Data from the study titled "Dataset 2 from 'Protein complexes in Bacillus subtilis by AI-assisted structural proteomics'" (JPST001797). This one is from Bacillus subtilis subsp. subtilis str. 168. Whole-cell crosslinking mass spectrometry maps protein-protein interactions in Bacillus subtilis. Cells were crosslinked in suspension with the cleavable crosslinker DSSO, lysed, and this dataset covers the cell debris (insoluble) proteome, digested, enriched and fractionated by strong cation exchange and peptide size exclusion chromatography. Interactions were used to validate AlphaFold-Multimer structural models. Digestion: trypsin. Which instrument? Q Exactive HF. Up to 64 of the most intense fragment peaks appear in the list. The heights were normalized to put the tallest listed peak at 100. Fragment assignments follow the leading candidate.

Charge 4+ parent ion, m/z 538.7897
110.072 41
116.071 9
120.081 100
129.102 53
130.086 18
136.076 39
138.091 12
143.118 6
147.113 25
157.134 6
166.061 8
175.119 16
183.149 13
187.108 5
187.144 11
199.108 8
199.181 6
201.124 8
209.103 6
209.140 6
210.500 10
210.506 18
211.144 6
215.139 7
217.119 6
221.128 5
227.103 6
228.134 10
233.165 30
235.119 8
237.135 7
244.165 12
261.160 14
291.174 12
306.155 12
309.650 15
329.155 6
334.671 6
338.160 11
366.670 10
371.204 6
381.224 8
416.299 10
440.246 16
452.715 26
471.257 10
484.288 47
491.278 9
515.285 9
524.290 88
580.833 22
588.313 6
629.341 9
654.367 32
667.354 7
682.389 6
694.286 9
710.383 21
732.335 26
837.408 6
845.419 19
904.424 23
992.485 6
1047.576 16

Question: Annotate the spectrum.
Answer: 120.081 is Imm-F, 524.290 is y9 2+, 129.102 is y1-H2O, 110.072 is Imm-H, 654.367 is y11 2+, 233.165 is int LF-CO, 732.335 is b7, 147.113 is y1, 580.833 is y10 2+, 845.419 is b8, 130.086 is y1-NH3, 440.246 is y7 2+, 1047.576 is y9, 309.650 is b5 2+, 261.160 is int LF, 306.155 is int PAH, 338.160 is b6 2+, 471.257 is b4, 366.670 is b7 2+, 228.134 is int VQ, 515.285 is y9-H2O 2+, 629.341 is y5, 381.224 is y3, 235.119 is int PH, 199.108 is int TP, 667.354 is int PAHIFT, 211.144 is b2-NH3, 329.155 is b6-H2O 2+, 992.485 is b9, 209.103 is int AH

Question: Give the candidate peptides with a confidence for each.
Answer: KVQDM(+15.99)GGLFIPAHIFTPHK
How sure: secure

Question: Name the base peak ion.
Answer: The m/z 120.081 peak is Imm-F, meaning the immonium ion of phenylalanine.

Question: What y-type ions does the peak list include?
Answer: y1, y3, y5, y7, y9, y10 and y11.

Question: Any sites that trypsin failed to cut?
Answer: 1; cleavage was missed after K1.

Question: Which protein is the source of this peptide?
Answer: Uncharacterized protein YqxK (yqxK, P38423), residues 145 to 163.